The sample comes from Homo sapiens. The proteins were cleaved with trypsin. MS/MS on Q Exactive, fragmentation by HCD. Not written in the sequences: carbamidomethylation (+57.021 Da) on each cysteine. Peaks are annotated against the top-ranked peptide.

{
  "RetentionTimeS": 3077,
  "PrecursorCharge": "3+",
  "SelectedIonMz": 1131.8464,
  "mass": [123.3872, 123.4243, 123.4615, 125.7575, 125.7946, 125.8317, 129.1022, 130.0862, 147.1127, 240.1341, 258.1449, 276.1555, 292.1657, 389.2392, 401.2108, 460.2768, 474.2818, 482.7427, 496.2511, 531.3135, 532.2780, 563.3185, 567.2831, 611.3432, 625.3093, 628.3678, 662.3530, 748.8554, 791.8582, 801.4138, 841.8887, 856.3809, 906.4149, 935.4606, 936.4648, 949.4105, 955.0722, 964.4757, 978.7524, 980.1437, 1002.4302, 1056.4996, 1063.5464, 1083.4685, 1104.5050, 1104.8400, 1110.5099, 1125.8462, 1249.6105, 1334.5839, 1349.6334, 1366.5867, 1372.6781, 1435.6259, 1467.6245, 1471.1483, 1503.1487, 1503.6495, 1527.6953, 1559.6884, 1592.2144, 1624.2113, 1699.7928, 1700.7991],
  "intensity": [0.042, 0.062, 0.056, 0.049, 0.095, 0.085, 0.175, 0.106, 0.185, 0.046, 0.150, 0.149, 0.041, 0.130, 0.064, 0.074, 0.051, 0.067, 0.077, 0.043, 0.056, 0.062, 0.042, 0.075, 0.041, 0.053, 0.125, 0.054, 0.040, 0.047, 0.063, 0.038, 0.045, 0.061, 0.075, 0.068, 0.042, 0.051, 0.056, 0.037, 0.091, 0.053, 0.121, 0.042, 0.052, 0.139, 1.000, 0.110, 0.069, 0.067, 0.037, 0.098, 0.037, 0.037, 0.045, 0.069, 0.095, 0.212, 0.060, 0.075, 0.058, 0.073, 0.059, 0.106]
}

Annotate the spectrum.
129.10  y1-18
130.09  y1-17
147.11  y1
258.14  y2-18
276.16  y2
389.24  y3
401.21  b6(2+)
460.28  y4
474.28  b4
482.74  b7(2+)
531.31  y5
532.28  b8(2+)
567.28  y10(2+)
611.34  b5
625.31  b10(2+)
662.35  y6
748.86  y13(2+)
791.86  b13(2+)
801.41  b6
841.89  y15(2+)
856.38  b14(2+)
906.41  y8
949.41  b16(2+)
964.48  b7
1063.55  b8
1110.51  prec-64(3+)
1125.85  prec-18(3+)
1249.61  b10
1349.63  y12
1366.59  b23(2+)
1467.62  b25(2+)
1503.15  b26(2+)
1503.65  b26(2+) iso1
1559.69  b27(2+)
1624.21  b28(2+)

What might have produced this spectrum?
RAFVHW(kyn)YVGEGM(ox)EEGEFSEAREDMAALEK
ID confidence: 90%

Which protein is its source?
Tubulin alpha-1A chain (TUBA1A, Q71U36), residues 402 to 430; the same sequence is also encoded elsewhere (other genes: 3).

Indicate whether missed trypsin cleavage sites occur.
2 left uncut: after R1 and R21.

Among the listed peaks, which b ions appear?
b4, b5, b6, b7, b8, b10, b13, b14, b16, b23, b25, b26, b27 and b28.